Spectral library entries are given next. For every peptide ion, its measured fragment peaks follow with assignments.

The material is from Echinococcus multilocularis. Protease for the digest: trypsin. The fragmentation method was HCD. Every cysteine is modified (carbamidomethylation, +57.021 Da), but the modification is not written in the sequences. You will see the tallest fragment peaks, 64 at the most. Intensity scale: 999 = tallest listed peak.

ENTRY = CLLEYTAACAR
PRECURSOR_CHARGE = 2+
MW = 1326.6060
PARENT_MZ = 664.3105
Peak m/z              Relative intensity    label
102.0555              17                    imm. E
110.0717              59
116.0168              20
120.0811              93
129.1025              100
130.0866              20
133.0432              170                   a1
136.0759              102                   imm. Y
143.1183              29
147.0586              26
147.1130              37
155.1179              89
158.0925              24                    y1-NH3
161.0381              56
171.1128              16
175.1190              121                   y1
183.1128              83
199.1806              22                    int LL-CO
201.1056              33
215.1392              49                    int LE-CO
216.4111              21
216.4321              15
219.1495              50
227.1747              19                    int LL
228.1170              23
229.1006              73
232.0743              24                    int AC
243.1339              70                    int LE
246.1271              999                   a2
246.1520              29
251.1507              17
265.1186              19                    int YT
274.1219              412                   b2
302.6637              15
303.1121              23                    int AAC
317.1267              29
364.1649              22
387.2061              209                   b3
389.1599              42                    y3-NH3
403.1649              15
406.1878              42                    y3
460.1984              15                    y4-NH3
477.2225              73                    y4
516.2523              32                    b4
548.2613              122                   y5
605.2798              14
619.2874              60
633.2988              21
649.3091              248                   y6
710.3569              22
766.3496              21
781.4022              34
794.3631              17                    y7-H2O
812.3712              399                   y7
837.3962              17
908.4305              17
910.4445              18
923.4028              53                    y8-H2O
941.4144              371                   y8
943.4072              20
1011.4855             25
1036.4939             20                    y9-H2O
1054.4988             368                   y9
1167.5852             15                    y10
Confidence: 0.99

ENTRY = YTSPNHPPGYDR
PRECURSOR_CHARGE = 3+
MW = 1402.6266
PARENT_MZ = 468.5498
Peak m/z              Relative intensity    label
101.0714              111
102.0556              62
104.0532              139
110.0717              288                   imm. H
119.0497              71
120.0811              109
129.1025              390
130.0864              102
136.0758              999                   imm. Y
143.1181              438
147.1130              248
157.1342              69
171.1132              80
173.1287              39
175.1191              297                   y1
192.1019              353
201.0699              41
201.1242              62
212.1039              47
227.0666              52
229.1310              54
237.1237              181                   a2
247.0758              87
247.1085              63                    b2-H2O
257.1617              51
258.1452              75
260.1963              97
274.1887              72
302.6262              44
302.6681              73
342.1879              41
352.6719              143                   y6²⁺
391.1957              61
408.1995              51
412.1993              52                    y7-H2O²⁺
421.2014              73                    y7²⁺
436.1921              48                    int SPNH
459.2328              43
492.2393              86
500.2829              217
506.2206              90
520.2329              43
526.7510              42                    y9²⁺
530.2195              48
570.2692              56                    y10²⁺
590.2706              43
607.2842              235                   y5
607.7948              66
614.3274              75
616.3562              117
619.3062              60
623.2871              59
677.2899              141
686.3260              47                    y6-H2O
690.3415              141
704.3364              507                   y6
708.3720              67
734.3713              59
736.3657              55
777.3874              64
805.3661              142
821.4039              75
823.3884              95                    y7-H2O
955.4413              39                    y8
Confidence: 0.99